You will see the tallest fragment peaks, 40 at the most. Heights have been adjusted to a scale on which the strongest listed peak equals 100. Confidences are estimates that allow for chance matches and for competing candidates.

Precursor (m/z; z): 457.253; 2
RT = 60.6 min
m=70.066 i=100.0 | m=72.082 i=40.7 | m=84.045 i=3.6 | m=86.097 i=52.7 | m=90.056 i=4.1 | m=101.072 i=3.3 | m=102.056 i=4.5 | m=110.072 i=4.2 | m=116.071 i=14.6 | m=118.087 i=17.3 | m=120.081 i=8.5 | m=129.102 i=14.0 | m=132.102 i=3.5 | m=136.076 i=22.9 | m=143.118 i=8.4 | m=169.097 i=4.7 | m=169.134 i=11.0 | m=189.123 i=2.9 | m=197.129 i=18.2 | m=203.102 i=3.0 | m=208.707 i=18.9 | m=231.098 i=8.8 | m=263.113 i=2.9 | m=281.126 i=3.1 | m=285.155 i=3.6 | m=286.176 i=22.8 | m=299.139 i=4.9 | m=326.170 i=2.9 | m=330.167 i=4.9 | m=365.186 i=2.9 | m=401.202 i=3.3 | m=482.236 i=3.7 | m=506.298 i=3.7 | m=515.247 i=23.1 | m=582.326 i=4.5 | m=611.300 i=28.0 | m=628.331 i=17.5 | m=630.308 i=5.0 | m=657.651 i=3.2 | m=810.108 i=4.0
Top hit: TEVANIPVA (very strong)
Molecular formula: C40H68N10O14 | Calculated monoisotopic mass: 912.4916 Da | Bonds covered: 7 of 8 | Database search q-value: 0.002 | Protein: Intermembrane lipid transfer protein VPS13C (VPS13C, Q709C8) | Taxon: Homo sapiens | Order not shown by the fragments: T1-E2
Labelled peaks:
- y1 +A, 90.056
- y2 +V, 189.123
- y3 +P, 286.176
- b2 +TE, 231.098
- b3 +V, 330.167
- b4 +A, 401.202
- b5 +N, 515.247
- b6 +I, 628.331
- b6-NH3, 611.300
- a2, 203.102
- internal-PV-CO, 169.134
- internal-PV, 197.129
- internal-VAN, 285.155
- immonium P, 70.066
- immonium V, 72.082
- immonium E-H2O, 84.045
- immonium L/I, 86.097
- immonium E, 102.056

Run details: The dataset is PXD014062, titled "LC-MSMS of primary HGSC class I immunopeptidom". Sample: Homo sapiens. Survey of the MHC class I immunopeptidome of primary high-grade serous ovarian cancer tumors to find tumor-specific antigens, including those from non-exonic and aberrantly expressed sequences. Each tumor was analysed separately, with some tumors injected twice; there are no treatment or control groups. No protease was added before measurement. Spectra from Q Exactive HF.